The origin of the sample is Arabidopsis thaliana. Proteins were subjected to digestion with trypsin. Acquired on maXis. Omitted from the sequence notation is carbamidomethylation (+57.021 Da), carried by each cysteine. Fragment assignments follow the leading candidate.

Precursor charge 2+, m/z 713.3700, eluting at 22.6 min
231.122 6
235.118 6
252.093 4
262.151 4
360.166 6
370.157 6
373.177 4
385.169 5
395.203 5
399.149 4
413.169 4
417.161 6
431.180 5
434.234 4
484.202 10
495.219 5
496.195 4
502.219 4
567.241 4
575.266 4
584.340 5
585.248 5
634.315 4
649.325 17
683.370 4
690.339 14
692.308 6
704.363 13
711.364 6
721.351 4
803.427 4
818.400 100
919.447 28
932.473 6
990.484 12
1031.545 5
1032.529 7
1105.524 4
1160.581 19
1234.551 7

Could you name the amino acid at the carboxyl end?
Residue: arginine (R).

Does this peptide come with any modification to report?
Modifications to report: none.

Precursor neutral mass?
The m/z less the proton mass (1.00728), all multiplied by 2, is 1424.725 Da.

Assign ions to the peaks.
| m/z | ion |
|---|---|
| 262.151 | y2 |
| 690.339 | y6 |
| 803.427 | y7 |
| 932.473 | y8 |
| 1031.545 | y9 |
| 1160.581 | y10 |
| 649.325 | y11 2+ |
| 395.203 | b3 |
| 704.363 | p-H2O 2+ |
| 495.219 | int HEVE |

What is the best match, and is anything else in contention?
KHEVEIGELESR
Match probability: 0.99
Alternatives: nothing close

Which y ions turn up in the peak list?
y2, y6, y7, y8, y9, y10 and y11.

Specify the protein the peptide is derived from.
Structural maintenance of chromosomes protein 3 (SMC3, Q56YN8), residues 436 to 447; number of other genes with the same peptide: 4.